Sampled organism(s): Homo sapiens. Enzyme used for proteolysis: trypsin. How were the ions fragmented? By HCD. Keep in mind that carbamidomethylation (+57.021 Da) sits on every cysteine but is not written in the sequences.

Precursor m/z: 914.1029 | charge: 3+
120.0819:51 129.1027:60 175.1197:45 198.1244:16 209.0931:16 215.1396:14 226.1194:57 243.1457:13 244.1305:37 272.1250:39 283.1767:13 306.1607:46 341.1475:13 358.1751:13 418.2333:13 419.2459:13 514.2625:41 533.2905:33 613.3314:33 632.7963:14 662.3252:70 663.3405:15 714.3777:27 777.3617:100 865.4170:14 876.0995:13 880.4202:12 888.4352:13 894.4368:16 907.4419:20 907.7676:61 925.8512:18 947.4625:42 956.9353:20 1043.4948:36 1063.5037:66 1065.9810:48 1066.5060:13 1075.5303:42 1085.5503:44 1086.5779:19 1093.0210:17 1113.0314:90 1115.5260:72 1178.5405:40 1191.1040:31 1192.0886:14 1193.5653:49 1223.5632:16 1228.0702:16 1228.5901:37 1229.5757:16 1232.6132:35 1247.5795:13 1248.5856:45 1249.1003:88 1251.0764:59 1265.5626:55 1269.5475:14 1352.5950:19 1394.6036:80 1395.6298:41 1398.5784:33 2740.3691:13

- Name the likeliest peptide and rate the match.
  NKDGVVTIDEFIESCQKDENIMR
Conf.: confident

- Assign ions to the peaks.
  120.0819 [immonium F] | 175.1197 [y1] | 226.1194 [b2-NH3] | 243.1457 [b2] | 272.1250 [internal-DGV] | 306.1607 [y2] | 341.1475 [b3-NH3] | 358.1751 [b3] | 419.2459 [y3] | 514.2625 [b5] | 533.2905 [y4] | 613.3314 [b6] | 662.3252 [y5] | 714.3777 [b7] | 777.3617 [y6] | 888.4352 [y7-NH3] | 1192.0886 [y20 2+]

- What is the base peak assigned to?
  m/z 777.3617 is identified as y6, representing the last 6 residues (DENIMR), charge 1+.

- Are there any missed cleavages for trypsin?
  Yes, 2: after K2 and K17.

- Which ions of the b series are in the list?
  b2, b3, b5, b6 and b7.